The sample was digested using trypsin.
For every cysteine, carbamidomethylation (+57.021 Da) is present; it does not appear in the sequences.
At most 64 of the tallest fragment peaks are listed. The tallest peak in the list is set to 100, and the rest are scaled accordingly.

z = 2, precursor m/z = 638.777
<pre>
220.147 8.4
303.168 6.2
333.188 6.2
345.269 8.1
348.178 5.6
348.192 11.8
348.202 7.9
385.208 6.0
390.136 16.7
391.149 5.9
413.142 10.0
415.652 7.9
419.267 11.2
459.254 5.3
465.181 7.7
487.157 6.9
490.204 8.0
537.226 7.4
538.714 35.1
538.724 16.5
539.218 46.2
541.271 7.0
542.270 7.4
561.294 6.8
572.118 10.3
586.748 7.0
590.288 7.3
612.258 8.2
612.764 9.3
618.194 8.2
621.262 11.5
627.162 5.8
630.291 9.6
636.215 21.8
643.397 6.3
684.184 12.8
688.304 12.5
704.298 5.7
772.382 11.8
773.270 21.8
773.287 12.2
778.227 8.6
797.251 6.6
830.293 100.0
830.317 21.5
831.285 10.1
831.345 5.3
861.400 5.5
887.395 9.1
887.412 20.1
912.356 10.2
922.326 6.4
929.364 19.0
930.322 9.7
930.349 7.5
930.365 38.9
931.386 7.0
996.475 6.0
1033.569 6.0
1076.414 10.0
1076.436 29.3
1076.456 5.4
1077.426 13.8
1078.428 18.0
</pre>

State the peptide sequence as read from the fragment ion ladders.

Precursor m/z 638.777, charge 2+, neutral mass 1275.539 Da.

The y series goes from the C-terminus, and its starting value is water plus a proton (19.018):
y ion 390.136: +371.118 = an unread stretch
y ion 636.215: +246.079 = a gap that may be D + M (this step gives no order)
y ion 773.270: +137.055 = H
y ion 830.293: +57.023 = G
y ion 929.364: +99.071 = V
y ion 1076.436: +147.072 = F
End of the y ladder to MH+: 200.11 = a gap that may be L/I + S, or T + V (this step gives no order)

With a proton (1.007) as the starting point, the b ladder from the N-terminus reads:
b ion 348.192: +347.185 = an unread stretch
b ion 772.382: +424.190 = an unread stretch
b ion 887.412: +115.030 = D
Step from the last b ion to MH+ less water: 371.12 = an unread stretch

Between the cleavages of b 772.382 and y 636.215, by the precursor mass: 131.04 = M

The steps fix [200.11]FVGHMD[371.118], where a mass stands for residues that they leave open.

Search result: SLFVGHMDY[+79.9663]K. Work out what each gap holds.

SL accounts for the 200.11 gap (calc. 200.116).
Y[+79.9663]K accounts for the 371.118 gap (calc. 371.125).
Total: 1275.536 Da calculated, 1275.539 Da from the precursor.

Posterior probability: 0.99
Identified fragments: y2+ = 390.14; y4+ = 636.22; y5+ = 773.27; y6+ = 830.29; y6++ = 415.65; y7+ = 929.36; y7++ = 465.18; y8+ = 1076.44; y8++ = 538.71; b3+ = 348.19; b7+ = 772.38; b8+ = 887.41; y3-H2O+ = 487.16; y4-H2O+ = 618.19; y9-NH3++ = 586.75; HMDY[+79.9663] internal = 627.16; y8++ 13C = 539.22